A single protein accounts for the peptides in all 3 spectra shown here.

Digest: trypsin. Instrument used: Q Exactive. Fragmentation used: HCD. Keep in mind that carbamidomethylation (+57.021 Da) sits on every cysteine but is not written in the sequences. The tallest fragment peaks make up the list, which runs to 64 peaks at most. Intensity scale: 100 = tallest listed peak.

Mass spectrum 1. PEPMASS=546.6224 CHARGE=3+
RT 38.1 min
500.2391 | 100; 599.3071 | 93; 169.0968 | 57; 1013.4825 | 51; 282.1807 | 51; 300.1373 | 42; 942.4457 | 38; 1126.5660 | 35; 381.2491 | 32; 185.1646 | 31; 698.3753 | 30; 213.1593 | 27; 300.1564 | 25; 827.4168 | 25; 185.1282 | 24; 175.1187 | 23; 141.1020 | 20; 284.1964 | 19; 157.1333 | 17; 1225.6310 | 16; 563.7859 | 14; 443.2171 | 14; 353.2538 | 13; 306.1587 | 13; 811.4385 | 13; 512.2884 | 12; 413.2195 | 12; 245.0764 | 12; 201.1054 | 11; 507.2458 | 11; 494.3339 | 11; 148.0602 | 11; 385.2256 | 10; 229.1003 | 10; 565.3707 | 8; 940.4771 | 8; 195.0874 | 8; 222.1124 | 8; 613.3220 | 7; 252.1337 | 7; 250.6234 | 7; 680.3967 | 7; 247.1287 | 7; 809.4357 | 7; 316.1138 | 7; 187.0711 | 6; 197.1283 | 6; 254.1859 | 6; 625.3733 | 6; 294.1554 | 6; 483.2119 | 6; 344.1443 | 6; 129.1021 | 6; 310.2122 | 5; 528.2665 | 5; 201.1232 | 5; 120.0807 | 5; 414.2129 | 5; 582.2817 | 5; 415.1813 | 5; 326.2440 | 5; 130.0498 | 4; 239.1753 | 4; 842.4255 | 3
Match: MPAIVLADEVVGHMR, almost certain
What each peak is:
141.1020: PA-CO internal
157.1333: AI-CO internal
169.0968: PA internal
175.1187: y1
185.1282: AI internal
185.1646: IV-CO internal
187.0711: AD internal
195.0874: GH internal
201.1054: a2
213.1593: IV internal
222.1124: y3(2+)
229.1003: b2
245.0764: DE internal
250.6234: y4(2+)
282.1807: PAI internal
284.1964: AIV internal
294.1554: VGH internal
300.1373: b3
300.1564: y5(2+)
306.1587: y2
316.1138: ADE internal
326.2440: IVL internal
344.1443: DEV internal
381.2491: PAIV internal
385.2256: a4
413.2195: b4
414.2129: y7(2+)
415.1813: ADEV internal
443.2171: y3
483.2119: y4-NH3
494.3339: PAIVL internal
500.2391: y4
507.2458: y9(2+)
512.2884: b5
563.7859: y10(2+)
565.3707: PAIVLA internal
582.2817: y5-NH3
599.3071: y5
613.3220: y11(2+)
625.3733: b6
698.3753: y6
811.4385: b8
827.4168: y7
940.4771: b9
942.4457: y8
1013.4825: y9
1126.5660: y10
1225.6310: y11

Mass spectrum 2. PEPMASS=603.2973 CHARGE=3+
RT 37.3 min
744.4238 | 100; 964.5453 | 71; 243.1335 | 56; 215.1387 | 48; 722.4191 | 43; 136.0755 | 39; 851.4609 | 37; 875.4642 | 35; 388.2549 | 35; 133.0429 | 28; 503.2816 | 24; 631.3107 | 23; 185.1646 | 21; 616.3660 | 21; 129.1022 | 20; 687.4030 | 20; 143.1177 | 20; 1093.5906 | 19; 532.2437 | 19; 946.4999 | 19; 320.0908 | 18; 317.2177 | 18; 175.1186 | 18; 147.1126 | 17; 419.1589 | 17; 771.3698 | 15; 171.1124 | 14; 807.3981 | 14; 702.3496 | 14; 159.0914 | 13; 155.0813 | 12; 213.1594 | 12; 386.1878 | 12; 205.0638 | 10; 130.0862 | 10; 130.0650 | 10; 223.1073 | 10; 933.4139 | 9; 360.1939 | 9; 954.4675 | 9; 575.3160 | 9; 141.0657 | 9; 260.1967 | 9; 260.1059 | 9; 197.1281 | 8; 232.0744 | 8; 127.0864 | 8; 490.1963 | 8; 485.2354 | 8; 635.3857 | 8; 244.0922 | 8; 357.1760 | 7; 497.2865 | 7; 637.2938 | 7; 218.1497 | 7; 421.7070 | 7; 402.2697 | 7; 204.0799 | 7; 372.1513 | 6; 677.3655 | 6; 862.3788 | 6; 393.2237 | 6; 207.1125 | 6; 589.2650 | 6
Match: IVM(ox)GDVACAMGAIDAGLK, almost certain
What each peak is:
129.1022: y1-H2O
130.0862: y1-NH3
133.0429: imm(C(cam))
147.1126: y1
185.1646: a2
213.1594: b2
244.0922: DAG internal
260.1059: AMG internal
260.1967: y2
317.2177: y3
320.0908: M(ox)GD internal
357.1760: GAID internal
360.1939: b3
388.2549: y4
419.1589: VM(ox)GD internal
503.2816: y5
532.2437: b5
616.3660: y6
631.3107: b6
687.4030: y7
702.3496: b7
744.4238: y8
862.3788: b8
875.4642: y9
933.4139: b9
946.4999: y10

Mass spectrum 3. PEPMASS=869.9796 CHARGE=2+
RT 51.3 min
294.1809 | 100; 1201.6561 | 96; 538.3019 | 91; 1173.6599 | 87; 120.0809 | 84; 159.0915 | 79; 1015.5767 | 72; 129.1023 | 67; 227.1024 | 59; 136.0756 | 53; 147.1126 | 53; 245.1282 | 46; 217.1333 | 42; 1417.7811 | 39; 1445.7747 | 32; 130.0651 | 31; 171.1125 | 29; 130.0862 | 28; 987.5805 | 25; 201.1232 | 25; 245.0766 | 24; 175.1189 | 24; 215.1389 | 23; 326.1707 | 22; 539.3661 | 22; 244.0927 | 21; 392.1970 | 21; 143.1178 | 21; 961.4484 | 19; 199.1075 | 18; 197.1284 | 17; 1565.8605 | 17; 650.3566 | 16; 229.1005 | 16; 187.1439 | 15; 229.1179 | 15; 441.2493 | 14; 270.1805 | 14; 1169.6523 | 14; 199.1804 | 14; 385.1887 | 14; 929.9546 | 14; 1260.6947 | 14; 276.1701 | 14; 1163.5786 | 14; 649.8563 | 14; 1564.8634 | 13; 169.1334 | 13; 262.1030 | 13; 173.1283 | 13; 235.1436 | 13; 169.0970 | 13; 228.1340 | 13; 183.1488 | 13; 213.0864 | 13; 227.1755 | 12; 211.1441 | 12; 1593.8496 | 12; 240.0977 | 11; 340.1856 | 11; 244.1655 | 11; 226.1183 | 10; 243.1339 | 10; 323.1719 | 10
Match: VGLIRPFTMWPFFK, almost certain
What each peak is:
120.0809: imm(F)
129.1023: a2
130.0862: y1-NH3
143.1178: GL-CO internal
147.1126: y1
159.0915: imm(W)
171.1125: GL internal
199.1804: LI-CO internal
217.1333: PF-CO internal
227.1755: LI internal
245.1282: PF internal
270.1805: b3
276.1701: y2-H2O
294.1809: y2
392.1970: PFF internal
441.2493: y3
538.3019: y4
539.3661: b5
649.8563: b11(2+)
650.3566: b11(2+) isotope
987.5805: a9
1015.5767: b9
1173.6599: a10
1201.6561: b10
1417.7811: a12
1445.7747: b12

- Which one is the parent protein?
  OorA subunit of 2-oxoglutarate:acceptor oxidoreductase (COPRO5265_1079, B5Y9E3, Coprothermobacter proteolyticus).

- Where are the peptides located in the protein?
  IVMGDVACAMGAIDAGLK (4-21), MPAIVLADEVVGHMR (161-175), VGLIRPFTMWPFFK (298-311).

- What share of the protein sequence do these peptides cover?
  The peptides cover 47 of the 374 residues, i.e. 13%.